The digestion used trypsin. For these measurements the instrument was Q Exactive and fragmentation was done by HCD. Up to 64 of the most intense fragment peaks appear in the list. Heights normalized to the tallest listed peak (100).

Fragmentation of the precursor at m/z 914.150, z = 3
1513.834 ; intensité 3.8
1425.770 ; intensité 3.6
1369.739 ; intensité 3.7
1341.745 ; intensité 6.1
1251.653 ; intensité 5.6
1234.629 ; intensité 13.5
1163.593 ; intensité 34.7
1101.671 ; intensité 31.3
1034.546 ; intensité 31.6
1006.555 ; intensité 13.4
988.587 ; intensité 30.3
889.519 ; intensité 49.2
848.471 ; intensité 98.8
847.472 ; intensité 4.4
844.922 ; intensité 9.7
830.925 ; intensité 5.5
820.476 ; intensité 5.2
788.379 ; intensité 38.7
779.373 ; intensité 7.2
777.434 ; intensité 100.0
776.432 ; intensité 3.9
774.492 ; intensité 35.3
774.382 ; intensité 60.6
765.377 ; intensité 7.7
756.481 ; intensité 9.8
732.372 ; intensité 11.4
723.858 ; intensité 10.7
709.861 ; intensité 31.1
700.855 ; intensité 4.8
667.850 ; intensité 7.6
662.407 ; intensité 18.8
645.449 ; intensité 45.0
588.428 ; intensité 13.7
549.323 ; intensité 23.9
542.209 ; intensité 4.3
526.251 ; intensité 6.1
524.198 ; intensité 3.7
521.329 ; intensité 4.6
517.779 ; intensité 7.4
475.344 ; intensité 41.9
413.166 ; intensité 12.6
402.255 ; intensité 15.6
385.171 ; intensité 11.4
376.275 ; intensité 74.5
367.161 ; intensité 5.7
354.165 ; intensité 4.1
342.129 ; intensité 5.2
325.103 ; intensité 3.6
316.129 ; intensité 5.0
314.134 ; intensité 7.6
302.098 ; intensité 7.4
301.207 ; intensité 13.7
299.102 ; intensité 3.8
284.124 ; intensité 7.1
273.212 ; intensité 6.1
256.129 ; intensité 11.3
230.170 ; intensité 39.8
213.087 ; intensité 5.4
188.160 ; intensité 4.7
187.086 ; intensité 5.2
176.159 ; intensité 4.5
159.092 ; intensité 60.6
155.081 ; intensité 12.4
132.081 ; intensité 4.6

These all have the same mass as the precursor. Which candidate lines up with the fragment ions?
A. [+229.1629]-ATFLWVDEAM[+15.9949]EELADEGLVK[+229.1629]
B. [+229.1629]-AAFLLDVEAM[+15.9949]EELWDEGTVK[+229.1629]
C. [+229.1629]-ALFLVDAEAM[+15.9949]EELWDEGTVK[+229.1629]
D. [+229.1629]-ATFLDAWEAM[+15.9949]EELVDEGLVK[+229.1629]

Answer: D

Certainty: 0.90
Fragment annotation: 777.434: b5, 848.471: b6, 376.275: y1, 159.092: W immonium, 889.519: y6, 645.449: y4, 475.344: y2, 230.170: intact tag, 774.492: y5, 1163.593: b8, 1034.546: b7, 1101.671: y8, 988.587: y7, 549.323: b3, 662.407: b4, 402.255: b2, 301.207: b1, 588.428: y3, 1234.629: b9, 1006.555: a7, 756.481: y5-H2O, 302.098: int(DEG), 273.212: a1, 1341.745: y10-H2O, 820.476: a6, 316.129: int(WE), 521.329: a3, 1513.834: y12-CH4SO